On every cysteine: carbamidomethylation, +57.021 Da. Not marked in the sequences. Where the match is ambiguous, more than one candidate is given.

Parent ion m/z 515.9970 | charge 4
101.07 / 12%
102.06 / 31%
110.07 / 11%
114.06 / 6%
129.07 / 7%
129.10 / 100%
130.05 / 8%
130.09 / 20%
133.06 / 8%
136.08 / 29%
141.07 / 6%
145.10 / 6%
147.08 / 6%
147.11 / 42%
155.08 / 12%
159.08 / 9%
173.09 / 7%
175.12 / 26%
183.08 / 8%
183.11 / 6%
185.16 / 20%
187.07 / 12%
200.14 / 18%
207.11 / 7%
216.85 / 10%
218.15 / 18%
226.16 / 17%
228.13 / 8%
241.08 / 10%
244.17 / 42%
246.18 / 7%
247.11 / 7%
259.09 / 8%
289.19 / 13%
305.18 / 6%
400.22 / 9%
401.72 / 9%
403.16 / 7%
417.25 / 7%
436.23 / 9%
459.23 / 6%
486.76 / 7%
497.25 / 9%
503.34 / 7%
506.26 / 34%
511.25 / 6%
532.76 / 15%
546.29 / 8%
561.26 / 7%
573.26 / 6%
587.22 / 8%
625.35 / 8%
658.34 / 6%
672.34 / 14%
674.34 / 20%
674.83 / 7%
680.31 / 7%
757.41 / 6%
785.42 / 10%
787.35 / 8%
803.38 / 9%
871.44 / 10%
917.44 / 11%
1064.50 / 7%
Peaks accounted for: 129.10 [y(1)-H2O] | 147.11 [y(1)] | 102.06 [a(1)] | 130.09 [y(1)-NH3] | 218.15 [y(2)] | 200.14 [y(2)-H2O] | 289.19 [y(3)] | 101.07 [imm. Q] | 803.38 [y(8)] | 400.22 [y(4)-NH3] | 183.08 [b(2)-H2O] | 546.29 [y(5)] | 173.09 [a(2)] | 417.25 [y(4)] | 145.10 [y(3) 2+]
Peptide candidates:
1. EAEEEEKKVEGAGEEQAAK (confidence 90%)
Modified residues: none
Elemental formula: C84H137N23O37
Calculated mass: 2059.9546 Da
Backbone bonds with an ion: 6 of 18
From protein: Neurofilament light polypeptide (NEFL, P07196)
Location: 522-540
Protein's organism: Homo sapiens

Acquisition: Organism(s): Homo sapiens. Non-targeted proteomics of post-mortem brain tissue from Parkinson's disease patients with a GBA1 mutation, idiopathic Parkinson's disease patients and matched controls. The study asks how protein levels and pathways differ between these groups across five brain regions. Sample details: material: brain tissue; clinical group: idiopathic Parkinson's disease. The sample was digested using trypsin. Instrument: Q Exactive HF; fragmentation: HCD.